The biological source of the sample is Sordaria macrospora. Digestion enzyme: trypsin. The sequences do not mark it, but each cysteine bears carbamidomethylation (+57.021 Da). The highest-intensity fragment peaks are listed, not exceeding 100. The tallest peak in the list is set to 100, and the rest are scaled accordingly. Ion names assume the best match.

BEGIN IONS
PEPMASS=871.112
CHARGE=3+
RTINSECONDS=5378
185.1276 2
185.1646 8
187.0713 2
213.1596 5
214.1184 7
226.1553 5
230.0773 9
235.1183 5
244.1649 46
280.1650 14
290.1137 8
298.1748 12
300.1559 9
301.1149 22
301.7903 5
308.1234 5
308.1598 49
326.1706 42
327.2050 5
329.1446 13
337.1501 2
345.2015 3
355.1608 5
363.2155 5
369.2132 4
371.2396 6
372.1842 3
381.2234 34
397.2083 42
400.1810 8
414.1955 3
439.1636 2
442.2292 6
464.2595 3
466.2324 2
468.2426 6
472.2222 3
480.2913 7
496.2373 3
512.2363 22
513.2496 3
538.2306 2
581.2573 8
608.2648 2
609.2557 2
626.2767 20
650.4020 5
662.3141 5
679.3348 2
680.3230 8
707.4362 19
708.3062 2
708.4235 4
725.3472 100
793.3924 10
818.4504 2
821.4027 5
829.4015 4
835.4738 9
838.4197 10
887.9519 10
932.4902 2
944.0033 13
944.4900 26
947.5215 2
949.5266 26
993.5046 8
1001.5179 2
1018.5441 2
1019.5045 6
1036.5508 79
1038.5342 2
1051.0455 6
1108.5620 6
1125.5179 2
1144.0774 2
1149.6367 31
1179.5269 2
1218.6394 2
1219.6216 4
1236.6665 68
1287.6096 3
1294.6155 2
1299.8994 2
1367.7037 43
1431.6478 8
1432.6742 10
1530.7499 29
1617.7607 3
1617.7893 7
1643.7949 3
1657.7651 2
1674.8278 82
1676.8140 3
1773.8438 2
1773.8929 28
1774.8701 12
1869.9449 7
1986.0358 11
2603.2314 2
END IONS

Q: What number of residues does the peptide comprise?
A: The peptide has 25 residues.

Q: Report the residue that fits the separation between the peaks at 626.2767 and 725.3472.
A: That is a gap of 99.0705, so it matches valine (V) (residue mass 99.0684).

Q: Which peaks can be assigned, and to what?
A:
mz,ion
244.1649,y2
381.2234,y3
480.2913,y4
650.4020,y6
835.4738,y8
949.5266,y9
1036.5508,y10
1149.6367,y11
1236.6665,y12
1367.7037,y13
1530.7499,y14
1617.7893,y15
1674.8278,y16
1773.8929,y17
944.0033,y18^2+
1986.0358,y19
326.1706,b3
397.2083,b4
512.2363,b5
626.2767,b6
725.3472,b7
838.4197,b8
226.1553,y2-H2O
363.2155,y3-H2O
818.4504,y8-NH3
932.4902,y9-NH3
1018.5441,y10-H2O
1218.6394,y12-H2O
1219.6216,y12-NH3
829.4015,y16-NH3^2+
1869.9449,y18-NH3
308.1598,b3-H2O
608.2648,b6-H2O
609.2557,b6-NH3
708.3062,b7-NH3
821.4027,b8-NH3
298.1748,a3
369.2132,a4
185.1276,int. IA
185.1646,int. VL-CO
187.0713,int. AD
213.1596,int. VL
214.1184,int. NV
230.0773,int. DN
235.1183,int. HP
290.1137,int. GSY-H2O
300.1559,int. IAD
301.1149,int. ADN
308.1234,int. GSY
329.1446,int. DNV
400.1810,int. ADNV
414.1955,int. IADN
439.1636,int. GSYM
442.2292,int. DNVL

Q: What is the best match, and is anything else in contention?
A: [Gln->pyro-Glu]-QTIADNVLVGSYMSLSNQGGLVHPK, 0.99

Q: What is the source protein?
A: Eukaryotic translation initiation factor 6 (spd3, A0A8S8ZJT0), residues 140 to 164.

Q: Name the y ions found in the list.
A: y2, y3, y4, y6, y8, y9, y10, y11, y12, y13, y14, y15, y16, y17, y18 and y19.